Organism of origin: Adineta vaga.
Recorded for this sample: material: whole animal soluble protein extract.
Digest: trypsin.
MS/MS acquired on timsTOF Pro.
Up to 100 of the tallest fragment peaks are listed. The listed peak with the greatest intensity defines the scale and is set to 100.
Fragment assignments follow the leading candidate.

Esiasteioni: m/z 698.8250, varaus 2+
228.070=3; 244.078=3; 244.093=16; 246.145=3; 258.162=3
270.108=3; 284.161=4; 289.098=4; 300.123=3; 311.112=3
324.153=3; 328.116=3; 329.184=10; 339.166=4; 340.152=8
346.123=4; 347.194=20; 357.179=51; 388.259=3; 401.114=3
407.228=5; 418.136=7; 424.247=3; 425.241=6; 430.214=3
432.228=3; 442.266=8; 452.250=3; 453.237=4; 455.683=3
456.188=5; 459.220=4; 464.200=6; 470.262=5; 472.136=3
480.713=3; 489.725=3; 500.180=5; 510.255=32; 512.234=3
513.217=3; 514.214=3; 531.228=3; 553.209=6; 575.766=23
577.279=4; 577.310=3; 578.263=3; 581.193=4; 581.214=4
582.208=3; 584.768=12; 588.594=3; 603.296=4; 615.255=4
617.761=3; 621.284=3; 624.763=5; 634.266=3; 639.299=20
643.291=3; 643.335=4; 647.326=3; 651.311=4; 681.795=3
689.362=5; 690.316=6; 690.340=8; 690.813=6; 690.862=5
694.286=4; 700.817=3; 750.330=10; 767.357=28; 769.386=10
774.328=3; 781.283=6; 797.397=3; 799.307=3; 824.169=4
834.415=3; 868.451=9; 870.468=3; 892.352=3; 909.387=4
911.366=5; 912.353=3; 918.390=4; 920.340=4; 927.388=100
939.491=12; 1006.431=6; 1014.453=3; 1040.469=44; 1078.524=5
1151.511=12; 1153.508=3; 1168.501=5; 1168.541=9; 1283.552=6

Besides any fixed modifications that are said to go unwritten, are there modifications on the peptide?
Yes, modified as follows: carbamidomethylation on C5.

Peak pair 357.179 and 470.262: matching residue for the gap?
The separation is 113.083, consistent with leucine or isoleucine (L/I) at residue mass 113.084.

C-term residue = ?
That is lysine (K).

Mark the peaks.
347.194 y3 +AEK; 510.255 y4 +Y; 639.299 y5 +E; 767.357 y6 +Q; 927.388 y7 +C[Carbamidomethyl]; 464.200 y7^2+; 1040.469 y8 +I; 1283.552 y10 +NE; 357.179 b3 +LNE; 470.262 b4 +I; 621.284 y5-H2O; 750.330 y6-NH3; 909.387 y7-H2O; 455.683 y7-NH3^2+; 512.234 y8-NH3^2+; 1151.511 y9-H2O; 339.166 b3-H2O; 340.152 b3-NH3; 452.250 b4-H2O; 453.237 b4-NH3; 329.184 a3; 442.266 a4; 690.316 prec-NH3^2+; 244.093 internal NE; 289.098 internal C[Carbamidomethyl]Q; 418.136 internal C[Carbamidomethyl]QE; 531.228 internal EIC[Carbamidomethyl]Q; 690.813 prec-NH3^2+ isotope

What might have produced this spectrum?
- LNEIC[Carbamidomethyl]QEYAEK (high)